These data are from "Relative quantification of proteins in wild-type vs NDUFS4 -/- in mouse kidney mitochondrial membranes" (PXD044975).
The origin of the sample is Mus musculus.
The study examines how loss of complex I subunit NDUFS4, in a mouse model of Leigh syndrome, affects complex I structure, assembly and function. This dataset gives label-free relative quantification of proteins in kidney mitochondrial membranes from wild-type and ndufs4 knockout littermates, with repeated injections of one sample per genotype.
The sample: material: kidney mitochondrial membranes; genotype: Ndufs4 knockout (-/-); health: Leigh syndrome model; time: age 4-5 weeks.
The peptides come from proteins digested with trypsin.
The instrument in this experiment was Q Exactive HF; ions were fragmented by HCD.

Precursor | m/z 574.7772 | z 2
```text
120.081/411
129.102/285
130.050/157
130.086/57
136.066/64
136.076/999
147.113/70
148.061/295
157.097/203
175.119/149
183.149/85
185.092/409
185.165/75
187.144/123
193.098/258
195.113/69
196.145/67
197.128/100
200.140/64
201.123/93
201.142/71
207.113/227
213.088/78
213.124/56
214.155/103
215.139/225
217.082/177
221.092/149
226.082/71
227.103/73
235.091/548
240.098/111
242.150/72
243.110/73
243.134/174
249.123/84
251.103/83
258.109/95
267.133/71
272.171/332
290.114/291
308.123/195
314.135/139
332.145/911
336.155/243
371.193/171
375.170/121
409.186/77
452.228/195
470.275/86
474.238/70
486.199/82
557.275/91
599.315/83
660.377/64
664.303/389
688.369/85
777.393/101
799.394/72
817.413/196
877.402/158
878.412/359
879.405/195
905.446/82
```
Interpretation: KMDVTIEPSE
Confidence in the match: 99%
Theoretical neutral mass: 1147.5431 Da
Cleavages seen: 6 of 9
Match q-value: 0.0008
Taxon: Mus musculus
Measured neutral mass: 1147.540 Da
Termini: one end was not made by the enzyme
Fragment matches: 148.06 [y1 +E] | 235.09 [y2 +S] | 332.15 [y3 +P] | 375.17 [b3 +KMD] | 474.24 [b4 +V] | 688.37 [b6 +TI] | 817.41 [b7 +E] | 130.05 [y1-H2O] | 217.08 [y2-H2O] | 314.14 [y3-H2O] | 557.28 [b5-H2O] | 660.38 [a6]